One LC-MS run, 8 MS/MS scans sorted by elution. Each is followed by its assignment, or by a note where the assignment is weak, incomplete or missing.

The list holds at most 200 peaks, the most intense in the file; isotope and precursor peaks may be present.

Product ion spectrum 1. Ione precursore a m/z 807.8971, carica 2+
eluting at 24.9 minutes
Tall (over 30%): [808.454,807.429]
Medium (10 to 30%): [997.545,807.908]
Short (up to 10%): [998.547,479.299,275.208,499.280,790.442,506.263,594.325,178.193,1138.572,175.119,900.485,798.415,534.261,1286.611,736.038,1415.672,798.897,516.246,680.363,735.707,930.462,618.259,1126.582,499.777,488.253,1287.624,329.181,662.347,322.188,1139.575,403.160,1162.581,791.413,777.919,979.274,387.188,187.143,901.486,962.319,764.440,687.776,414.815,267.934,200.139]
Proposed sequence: AKEC(+57.02)EPPSAGAAVTAR (high, 90%)
Bonds covered: 6 of 15
Species: Homo sapiens
Marked peaks:
175.119  y1
200.139  b2
329.181  b3
499.280  y11++
499.777  y11++ 13C
618.259  b5
798.897  precursor-H2O++
900.485  y10
901.486  y10 13C
997.545  y11
998.547  y11 13C
1126.582  y12
1286.611  y13
1287.624  y13 13C
1415.672  y14

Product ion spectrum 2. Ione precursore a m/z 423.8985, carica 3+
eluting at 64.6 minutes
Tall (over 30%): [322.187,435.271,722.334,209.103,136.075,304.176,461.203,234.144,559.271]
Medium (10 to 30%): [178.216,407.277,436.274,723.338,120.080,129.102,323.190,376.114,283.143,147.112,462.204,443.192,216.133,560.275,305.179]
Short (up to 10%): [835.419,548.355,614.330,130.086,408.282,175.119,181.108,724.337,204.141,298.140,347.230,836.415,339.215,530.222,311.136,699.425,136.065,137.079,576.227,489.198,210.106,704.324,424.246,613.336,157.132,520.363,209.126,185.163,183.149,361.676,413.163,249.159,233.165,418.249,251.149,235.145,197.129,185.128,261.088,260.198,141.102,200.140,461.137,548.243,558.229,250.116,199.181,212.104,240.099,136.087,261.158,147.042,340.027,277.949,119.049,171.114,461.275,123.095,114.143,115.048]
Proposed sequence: HALIIYD(-18.01)DLSK (low, 45%) / HALIIYDD(-18.01)LSK (low, 45%)
Too few site-determining ions to place the modification firmly.
Species: Homo sapiens
Marked peaks, assuming the first:
129.102  y1-H2O
130.086  y1-NH3
136.075  imm Y
137.079  imm Y 13C
147.112  y1
157.132  int. AL-CO
181.108  a2
185.128  int. AL
209.103  b2
210.106  b2 13C
216.133  y2-H2O
234.144  y2
235.145  y2 13C
261.088  int. YD(-18.01)
304.176  b3-H2O
305.179  b3-H2O 13C
322.187  b3
323.190  b3 13C
347.230  y3
376.114  int. YD(-18.01)D
407.277  a4
408.282  a4 13C
413.163  int. D(-18.01)DLS
435.271  b4
436.274  b4 13C
489.198  int. IYD(-18.01)D
520.363  a5
548.355  b5
559.271  y5
560.275  y5 13C
704.324  y6-H2O
722.334  y6
723.338  y6 13C
724.337  y6 13C2
835.419  y7

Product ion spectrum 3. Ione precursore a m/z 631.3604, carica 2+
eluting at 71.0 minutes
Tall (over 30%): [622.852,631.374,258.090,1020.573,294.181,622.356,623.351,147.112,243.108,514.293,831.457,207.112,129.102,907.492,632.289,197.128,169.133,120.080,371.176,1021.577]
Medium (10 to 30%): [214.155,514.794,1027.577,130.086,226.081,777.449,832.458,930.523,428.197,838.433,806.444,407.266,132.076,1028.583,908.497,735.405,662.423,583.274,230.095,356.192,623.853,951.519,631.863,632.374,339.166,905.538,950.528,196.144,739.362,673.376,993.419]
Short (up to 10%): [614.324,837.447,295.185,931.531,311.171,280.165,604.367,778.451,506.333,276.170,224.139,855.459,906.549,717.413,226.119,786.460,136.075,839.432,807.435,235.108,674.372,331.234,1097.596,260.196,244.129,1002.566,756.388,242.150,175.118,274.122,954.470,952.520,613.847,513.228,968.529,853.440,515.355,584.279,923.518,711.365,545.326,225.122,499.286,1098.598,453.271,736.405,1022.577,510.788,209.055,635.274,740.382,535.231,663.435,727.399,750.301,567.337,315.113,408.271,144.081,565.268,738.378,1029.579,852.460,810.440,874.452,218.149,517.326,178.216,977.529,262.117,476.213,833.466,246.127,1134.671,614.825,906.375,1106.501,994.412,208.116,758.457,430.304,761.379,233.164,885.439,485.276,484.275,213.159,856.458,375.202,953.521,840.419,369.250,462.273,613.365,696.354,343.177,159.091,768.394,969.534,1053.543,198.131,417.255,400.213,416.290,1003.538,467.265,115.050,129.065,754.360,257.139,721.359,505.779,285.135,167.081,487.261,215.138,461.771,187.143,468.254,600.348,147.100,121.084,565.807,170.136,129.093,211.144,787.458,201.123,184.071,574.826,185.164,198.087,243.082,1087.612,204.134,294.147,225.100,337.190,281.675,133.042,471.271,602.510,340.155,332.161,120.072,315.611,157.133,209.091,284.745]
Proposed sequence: QLDKDGVVLFK (very high, 99%)
Bonds covered: 9 of 10
Species: Homo sapiens
Marked peaks:
120.080  imm F
121.084  imm F 13C
129.102  y1-H2O
130.086  y1-NH3
147.112  y1
185.164  int. VL-CO
213.159  int. VL
214.155  a2
224.139  b2-H2O
225.122  b2-NH3
242.150  b2
244.129  int. DK
276.170  y2-H2O
294.181  y2
295.185  y2 13C
339.166  b3-H2O
340.155  b3-NH3
369.250  int. GVVL
407.266  y3
408.271  y3 13C
453.271  y8++
467.265  b4-H2O
485.276  b4
506.333  y4
510.788  y9++
567.337  y10++
583.274  b5-NH3
584.279  b5-NH3 13C
622.356  precursor-H2O++
622.852  precursor-NH3++
623.351  precursor-NH3++ 13C
623.853  precursor-NH3++ 13C2
662.423  y6
738.378  b7-H2O
739.362  b7-NH3
756.388  b7
777.449  y7
778.451  y7 13C
837.447  b8-H2O
838.433  b8-NH3
839.432  b8-NH3 13C
855.459  b8
856.458  b8 13C
905.538  y8
906.549  y8 13C
950.528  b9-H2O
951.519  b9-NH3
952.520  b9-NH3 13C
953.521  b9-NH3 13C2
968.529  b9
969.534  b9 13C
1002.566  y9-H2O
1003.538  y9-NH3
1020.573  y9
1021.577  y9 13C
1022.577  y9 13C2
1097.596  b10-H2O
1098.598  b10-H2O 13C

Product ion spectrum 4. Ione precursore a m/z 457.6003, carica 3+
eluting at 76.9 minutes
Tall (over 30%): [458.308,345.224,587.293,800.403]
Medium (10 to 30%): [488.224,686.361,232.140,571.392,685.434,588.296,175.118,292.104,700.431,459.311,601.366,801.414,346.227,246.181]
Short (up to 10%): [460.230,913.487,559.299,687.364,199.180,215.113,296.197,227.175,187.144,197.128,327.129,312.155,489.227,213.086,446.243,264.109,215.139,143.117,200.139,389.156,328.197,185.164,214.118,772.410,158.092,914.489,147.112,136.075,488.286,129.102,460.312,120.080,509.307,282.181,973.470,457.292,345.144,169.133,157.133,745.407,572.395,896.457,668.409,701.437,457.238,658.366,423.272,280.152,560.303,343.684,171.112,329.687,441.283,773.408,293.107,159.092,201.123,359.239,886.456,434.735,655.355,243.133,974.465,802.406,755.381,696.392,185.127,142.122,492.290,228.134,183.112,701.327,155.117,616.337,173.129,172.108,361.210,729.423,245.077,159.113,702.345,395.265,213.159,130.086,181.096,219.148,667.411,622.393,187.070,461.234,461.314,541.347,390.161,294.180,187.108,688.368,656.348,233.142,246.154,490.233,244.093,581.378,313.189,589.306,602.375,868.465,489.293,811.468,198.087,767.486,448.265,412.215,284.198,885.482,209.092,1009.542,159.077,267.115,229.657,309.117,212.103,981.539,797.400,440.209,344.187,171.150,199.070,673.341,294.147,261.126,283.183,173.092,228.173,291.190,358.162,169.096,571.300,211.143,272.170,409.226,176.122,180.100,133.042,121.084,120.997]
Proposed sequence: D(-18.01)GHPVVVNILIGR (high, 85%)
Bonds covered: 10 of 12
Species: Homo sapiens
Marked peaks:
143.117  int. IG-CO
158.092  y1-NH3
169.133  int. PV-CO
171.112  int. IG
175.118  y1
176.122  y1 13C
197.128  int. PV
199.180  int. IL-CO
200.139  int. NI-CO
214.118  int. VN
215.113  y2-NH3
227.175  int. IL
228.134  int. NI
229.657  y4++
232.140  y2
233.142  y2 13C
264.109  a3
284.198  int. LIG
292.104  b3
293.107  b3 13C
294.147  b6++
296.197  int. PVV
313.189  int. VVN
328.197  y3-NH3
343.684  b7++
344.187  b7++ 13C
345.224  y3
346.227  y3 13C
389.156  b4
390.161  b4 13C
395.265  int. PVVV
441.283  y4-NH3
460.230  a5
461.234  a5 13C
488.224  b5
489.227  b5 13C
490.233  b5 13C2
509.307  int. PVVVN
559.299  a6
560.303  a6 13C
571.392  y5
572.395  y5 13C
587.293  b6
588.296  b6 13C
622.393  int. PVVVNI
658.366  a7
668.409  y6-NH3
685.434  y6
686.361  b7
687.364  b7 13C
688.368  b7 13C2
772.410  a8
773.408  a8 13C
800.403  b8
801.414  b8 13C
896.457  b9-NH3
913.487  b9
914.489  b9 13C
1009.542  b10-NH3

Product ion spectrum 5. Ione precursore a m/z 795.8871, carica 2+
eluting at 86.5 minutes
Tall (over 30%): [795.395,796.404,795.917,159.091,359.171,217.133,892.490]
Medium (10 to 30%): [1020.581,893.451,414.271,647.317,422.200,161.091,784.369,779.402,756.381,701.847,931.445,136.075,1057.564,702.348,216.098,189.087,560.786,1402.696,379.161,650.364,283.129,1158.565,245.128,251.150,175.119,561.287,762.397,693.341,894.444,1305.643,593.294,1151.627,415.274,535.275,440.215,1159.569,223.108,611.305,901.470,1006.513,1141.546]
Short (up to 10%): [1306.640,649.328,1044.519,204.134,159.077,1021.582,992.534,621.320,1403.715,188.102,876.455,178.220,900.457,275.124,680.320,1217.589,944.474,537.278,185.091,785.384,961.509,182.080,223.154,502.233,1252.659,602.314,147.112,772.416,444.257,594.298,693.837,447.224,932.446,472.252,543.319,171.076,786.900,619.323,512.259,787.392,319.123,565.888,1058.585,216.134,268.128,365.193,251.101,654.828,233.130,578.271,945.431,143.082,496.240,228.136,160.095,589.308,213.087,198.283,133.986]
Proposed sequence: TSPFNLFHHINTY (very high, 99%)
Bonds covered: 9 of 12
Species: Homo sapiens
Marked peaks:
136.075  imm Y
161.091  a2
171.076  b2-H2O
182.080  y1
189.087  b2
268.128  b3-H2O
283.129  y2
359.171  int. PFN
365.193  int. HIN
379.161  y3-H2O
472.252  int. PFNL
512.259  int. NLFH
535.275  int. LFHH
619.323  int. PFNLF
647.317  y5
654.828  b11++
693.341  y11-NH3++
693.837  y11-NH3++ 13C
701.847  y11++
702.348  y11++ 13C
756.381  int. PFNLFH
784.369  y6
931.445  y7
932.446  y7 13C
944.474  b8
1044.519  y8
1141.546  y9-NH3
1158.565  y9
1159.569  y9 13C
1305.643  y10
1306.640  y10 13C
1402.696  y11

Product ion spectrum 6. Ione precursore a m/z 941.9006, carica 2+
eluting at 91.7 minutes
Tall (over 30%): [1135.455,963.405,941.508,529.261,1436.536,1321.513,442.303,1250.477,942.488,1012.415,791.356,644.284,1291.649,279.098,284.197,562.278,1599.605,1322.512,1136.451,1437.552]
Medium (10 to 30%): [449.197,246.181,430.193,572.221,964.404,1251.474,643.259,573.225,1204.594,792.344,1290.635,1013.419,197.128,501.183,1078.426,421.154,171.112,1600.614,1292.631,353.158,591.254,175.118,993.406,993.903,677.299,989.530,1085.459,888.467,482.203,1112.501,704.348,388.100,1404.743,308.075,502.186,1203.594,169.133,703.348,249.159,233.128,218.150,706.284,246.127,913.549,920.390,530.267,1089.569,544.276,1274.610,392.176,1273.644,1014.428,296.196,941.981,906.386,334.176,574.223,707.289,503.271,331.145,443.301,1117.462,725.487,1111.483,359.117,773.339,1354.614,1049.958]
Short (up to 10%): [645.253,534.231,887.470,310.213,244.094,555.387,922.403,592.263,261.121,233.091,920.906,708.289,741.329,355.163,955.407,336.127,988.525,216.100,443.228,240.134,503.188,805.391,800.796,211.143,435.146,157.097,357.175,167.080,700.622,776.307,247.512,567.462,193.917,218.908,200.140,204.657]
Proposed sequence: LGIYDADGDGDFDVD(-18.01)DAK (low, 45%) / LGIYDADGDGDFDVDD(-18.01)AK (low, 45%)
Too few site-determining ions to place the modification firmly.
Species: Homo sapiens
Marked peaks, assuming the first:
171.112  b2
200.140  y2-H2O
218.150  y2
244.094  int. ADG
279.098  int. YD
284.197  b3
334.176  int. GIY
359.117  int. DADG
430.193  y4
482.203  y9++
529.261  y5
530.267  y5 13C
544.276  b5-H2O
562.278  b5
644.284  y6
773.339  y7-H2O
791.356  y7
906.386  y8
920.390  b9
963.405  y9
964.404  y9 13C
1078.426  y10
1135.455  y11
1136.451  y11 13C
1250.477  y12
1251.474  y12 13C
1321.513  y13
1322.512  y13 13C
1436.536  y14
1437.552  y14 13C
1599.605  y15
1600.614  y15 13C

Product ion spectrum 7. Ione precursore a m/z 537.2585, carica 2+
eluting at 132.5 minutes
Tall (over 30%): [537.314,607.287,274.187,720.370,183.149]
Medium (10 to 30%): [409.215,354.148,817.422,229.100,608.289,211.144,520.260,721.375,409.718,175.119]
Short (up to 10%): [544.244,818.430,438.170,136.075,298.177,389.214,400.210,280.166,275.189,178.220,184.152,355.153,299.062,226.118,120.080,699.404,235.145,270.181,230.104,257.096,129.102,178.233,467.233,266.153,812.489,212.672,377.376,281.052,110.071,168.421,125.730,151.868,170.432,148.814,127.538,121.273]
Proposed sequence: C(+39.99)LPLSMDVR (moderate, 75%)
Marked peaks:
175.119  y1
183.149  int. LP-CO
184.152  int. LP-CO 13C
211.144  int. LP
229.100  a2
230.104  a2 13C
257.096  b2
274.187  y2
275.189  y2 13C
280.166  int. PLS-H2O
298.177  int. PLS
354.148  b3
355.153  b3 13C
389.214  y3
400.210  y7-H2O++
409.215  y7++
409.718  y7++ 13C
467.233  b4
520.260  y4
544.244  int. PLSMD
607.287  y5
608.289  y5 13C
720.370  y6
721.375  y6 13C
817.422  y7
818.430  y7 13C

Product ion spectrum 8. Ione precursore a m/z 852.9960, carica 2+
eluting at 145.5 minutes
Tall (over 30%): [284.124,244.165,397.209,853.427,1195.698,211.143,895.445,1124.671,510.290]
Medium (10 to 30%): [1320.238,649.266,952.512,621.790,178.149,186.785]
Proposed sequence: (+27.99)-SAPLIADQAVLQLLPK (very low, 35%) / S(+27.99)APLIADQAVLQLLPK (very low, 5%)
Too few site-determining ions to place the modification firmly.
Marked peaks, assuming the first:
211.143  int. PL
244.165  y2
284.124  b3
397.209  b4
510.290  b5
895.445  b9
1124.671  y10
1195.698  y11

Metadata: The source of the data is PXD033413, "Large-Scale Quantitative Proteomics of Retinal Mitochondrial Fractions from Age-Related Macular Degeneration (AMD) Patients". Biological source: Homo sapiens. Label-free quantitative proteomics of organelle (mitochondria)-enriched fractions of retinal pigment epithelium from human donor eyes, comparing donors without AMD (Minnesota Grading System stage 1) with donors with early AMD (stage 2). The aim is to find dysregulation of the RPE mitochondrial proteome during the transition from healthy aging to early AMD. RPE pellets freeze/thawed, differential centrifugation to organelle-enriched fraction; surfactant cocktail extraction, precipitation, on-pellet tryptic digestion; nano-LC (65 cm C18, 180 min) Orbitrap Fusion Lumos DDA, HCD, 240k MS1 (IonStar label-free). Sample details: material: retinal pigment epithelium, organelle-enriched fraction; clinical group: early AMD (Minnesota Grading System stage 2). Cleavage enzyme: trypsin. Which instrument? Orbitrap Fusion Lumos.